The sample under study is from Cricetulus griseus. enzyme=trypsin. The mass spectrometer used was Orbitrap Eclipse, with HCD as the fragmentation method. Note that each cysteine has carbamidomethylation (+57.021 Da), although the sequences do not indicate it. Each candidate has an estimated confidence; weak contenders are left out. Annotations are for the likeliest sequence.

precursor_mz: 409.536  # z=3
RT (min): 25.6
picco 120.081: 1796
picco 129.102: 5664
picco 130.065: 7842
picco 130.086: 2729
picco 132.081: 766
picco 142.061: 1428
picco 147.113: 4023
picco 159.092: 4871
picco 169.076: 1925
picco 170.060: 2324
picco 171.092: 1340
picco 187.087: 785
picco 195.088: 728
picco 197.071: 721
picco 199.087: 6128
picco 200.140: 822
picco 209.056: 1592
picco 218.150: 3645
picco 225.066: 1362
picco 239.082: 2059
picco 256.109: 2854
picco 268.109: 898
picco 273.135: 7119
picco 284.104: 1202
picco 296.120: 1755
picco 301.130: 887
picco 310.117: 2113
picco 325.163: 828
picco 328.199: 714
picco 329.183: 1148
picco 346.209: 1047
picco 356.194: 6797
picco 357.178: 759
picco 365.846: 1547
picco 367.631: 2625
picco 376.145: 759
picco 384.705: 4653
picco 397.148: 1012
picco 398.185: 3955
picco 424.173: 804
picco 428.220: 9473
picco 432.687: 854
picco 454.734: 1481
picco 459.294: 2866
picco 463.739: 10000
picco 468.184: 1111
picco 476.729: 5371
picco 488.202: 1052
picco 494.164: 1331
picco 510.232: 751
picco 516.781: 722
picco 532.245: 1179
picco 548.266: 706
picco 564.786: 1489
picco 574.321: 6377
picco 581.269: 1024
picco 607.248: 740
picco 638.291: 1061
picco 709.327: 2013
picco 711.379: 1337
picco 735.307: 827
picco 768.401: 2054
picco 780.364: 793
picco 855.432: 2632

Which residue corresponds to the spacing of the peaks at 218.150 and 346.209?
Difference 128.059, in line with glutamine (Q) (residue mass 128.059).

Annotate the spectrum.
[(147.113, "y1"), (218.150, "y2"), (346.209, "y3"), (459.294, "y4"), (574.321, "y5"), (711.379, "y6"), (356.194, "y6++"), (768.401, "y7"), (384.705, "y7++"), (855.432, "y8"), (428.220, "y8++"), (463.739, "y9++"), (301.130, "b2"), (129.102, "y1-H2O"), (130.086, "y1-NH3"), (200.140, "y2-H2O"), (328.199, "y3-H2O"), (329.183, "y3-NH3"), (454.734, "y9-H2O++"), (548.266, "y10-NH3++"), (284.104, "b2-NH3"), (376.145, "b7-NH3++"), (432.687, "b8-NH3++"), (273.135, "a2"), (195.088, "int(GH)"), (310.117, "int(GHD)"), (357.178, "int(DLQ)"), (397.148, "int(SGHD)"), (159.092, "W immonium")]

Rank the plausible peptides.
NWASGHDLQAK
Confidence: 99%
Other contenders: none close